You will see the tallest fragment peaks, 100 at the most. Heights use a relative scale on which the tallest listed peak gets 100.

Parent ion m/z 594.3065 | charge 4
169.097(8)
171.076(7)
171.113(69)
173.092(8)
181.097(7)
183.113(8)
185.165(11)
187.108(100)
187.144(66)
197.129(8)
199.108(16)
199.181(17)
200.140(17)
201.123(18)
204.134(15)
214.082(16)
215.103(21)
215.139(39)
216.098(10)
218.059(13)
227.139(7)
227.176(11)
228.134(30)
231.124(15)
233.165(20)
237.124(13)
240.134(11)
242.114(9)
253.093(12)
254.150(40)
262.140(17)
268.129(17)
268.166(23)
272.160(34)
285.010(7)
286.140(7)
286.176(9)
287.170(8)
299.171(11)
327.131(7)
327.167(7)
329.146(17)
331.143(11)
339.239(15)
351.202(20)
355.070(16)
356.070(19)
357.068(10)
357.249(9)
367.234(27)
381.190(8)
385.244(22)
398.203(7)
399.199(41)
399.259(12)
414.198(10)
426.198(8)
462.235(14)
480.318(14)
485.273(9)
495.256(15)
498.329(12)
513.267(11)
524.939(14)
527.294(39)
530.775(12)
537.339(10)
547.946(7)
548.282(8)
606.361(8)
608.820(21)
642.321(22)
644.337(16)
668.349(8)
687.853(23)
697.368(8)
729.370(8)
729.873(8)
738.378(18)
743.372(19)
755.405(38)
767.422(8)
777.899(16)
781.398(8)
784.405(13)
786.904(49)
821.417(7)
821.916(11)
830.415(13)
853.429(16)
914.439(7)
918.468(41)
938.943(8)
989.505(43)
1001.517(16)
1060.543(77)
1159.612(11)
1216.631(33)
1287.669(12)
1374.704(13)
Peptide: VATLLGC(+57.02)SPTSAGVAAYLDKHDK (prob. 99%)
Chemical formula: C103H168N28O34S; Monoisotopic mass: 2373.1998 Da; Error: -1.2 ppm; Backbone bonds with an ion: 20 of 22; Residues whose order the peaks leave open: V1-A2, G6-C7
Interpreted peaks:
171.11  b2
173.09  int(AT)
181.10  int(PT-H2O)
187.14  int(TL-CO)
197.13  int(TL-H2O)
199.11  int(PT)
199.18  int(LL-CO)
215.14  int(TL)
216.10  int(SAG)
218.06  int(GC(+57.02))
227.18  int(LL)
228.13  int(AGV)
253.09  int(HD)
254.15  b3-H2O
262.14  y2
268.13  int(SPT-H2O)
268.17  int(ATL-H2O)
272.16  b3
286.14  int(SPT)
286.18  int(ATL)
299.17  int(AGVA)
331.14  int(LGC(+57.02))
357.25  a4
367.23  b4-H2O
381.19  y3-H2O
385.24  b4
399.20  y3
399.26  int(ATLL)
414.20  int(PTSAG)
480.32  b5-H2O
495.26  y8++
498.33  b5
513.27  int(PTSAGV)
524.94  y15+++
527.29  y4
530.78  y9++
537.34  b6-H2O
608.82  y11++
642.32  y5
644.34  y12++
687.85  y13++
697.37  b7-H2O
729.37  y14-H2O++
729.87  y14-H2O++ M+1
738.38  y14++
743.37  b22+++
755.41  y6
777.90  y15-H2O++
784.41  b8-H2O
786.90  y15++
821.42  y16-H2O++
821.92  y16-H2O++ M+1
830.42  y16++
918.47  y7
938.94  y18++
989.51  y8
1060.54  y9
1159.61  y10
1216.63  y11
1287.67  y12
1374.70  y13

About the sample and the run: In terms of species, the sample is from Dicentrarchus labrax. Recorded for this sample: material: liver; time: 85 days of feeding. Enzymatic digestion was performed using trypsin. The instrument in this experiment was Q Exactive.